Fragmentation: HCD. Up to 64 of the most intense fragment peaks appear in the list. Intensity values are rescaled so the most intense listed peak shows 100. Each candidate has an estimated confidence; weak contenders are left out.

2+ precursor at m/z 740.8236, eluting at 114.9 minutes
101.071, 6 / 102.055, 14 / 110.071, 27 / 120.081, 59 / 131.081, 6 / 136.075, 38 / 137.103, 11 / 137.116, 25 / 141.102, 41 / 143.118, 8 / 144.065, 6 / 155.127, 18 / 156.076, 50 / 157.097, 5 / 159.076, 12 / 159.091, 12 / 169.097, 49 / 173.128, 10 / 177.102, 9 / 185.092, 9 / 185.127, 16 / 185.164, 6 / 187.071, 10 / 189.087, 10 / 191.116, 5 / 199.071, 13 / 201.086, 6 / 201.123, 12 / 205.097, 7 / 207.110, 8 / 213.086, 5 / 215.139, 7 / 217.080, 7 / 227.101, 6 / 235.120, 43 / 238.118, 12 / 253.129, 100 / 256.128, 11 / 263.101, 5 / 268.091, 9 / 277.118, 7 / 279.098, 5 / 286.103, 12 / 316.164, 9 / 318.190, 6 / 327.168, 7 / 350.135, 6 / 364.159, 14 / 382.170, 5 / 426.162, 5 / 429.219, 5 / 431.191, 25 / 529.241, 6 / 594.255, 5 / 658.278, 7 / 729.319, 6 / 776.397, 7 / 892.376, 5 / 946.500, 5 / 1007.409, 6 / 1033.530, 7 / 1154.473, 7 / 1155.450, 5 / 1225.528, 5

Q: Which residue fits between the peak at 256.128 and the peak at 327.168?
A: Delta = 71.040; match: alanine (A) (residue mass 71.037).

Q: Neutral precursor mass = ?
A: 1479.633 Da, i.e. (m/z − 1.00728) × 2.

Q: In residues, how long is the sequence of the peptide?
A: It contains 13 residues.

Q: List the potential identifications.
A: ASPAFDYAEFEPH - 99%

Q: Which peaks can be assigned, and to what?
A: {"156.08": "y1", "253.13": "y2", "382.17": "y3", "529.24": "y4", "658.28": "y5", "729.32": "y6", "892.38": "y7", "1007.41": "y8", "1154.47": "y9", "1225.53": "y10", "159.08": "b2", "256.13": "b3", "327.17": "b4", "235.12": "y2-H2O", "364.16": "y3-H2O", "238.12": "b3-H2O", "131.08": "a2", "141.10": "internal PA-CO", "157.10": "internal SP-CO", "169.10": "internal PA", "185.09": "internal SP", "201.09": "internal AE", "227.10": "internal EP", "263.10": "internal FD", "277.12": "internal EF", "279.10": "internal DY", "316.16": "internal PAF", "350.14": "internal DYA", "426.16": "internal FDY", "431.19": "internal PAFD", "594.26": "internal PAFDY", "102.06": "immonium E", "110.07": "immonium H", "120.08": "immonium F", "136.08": "immonium Y"}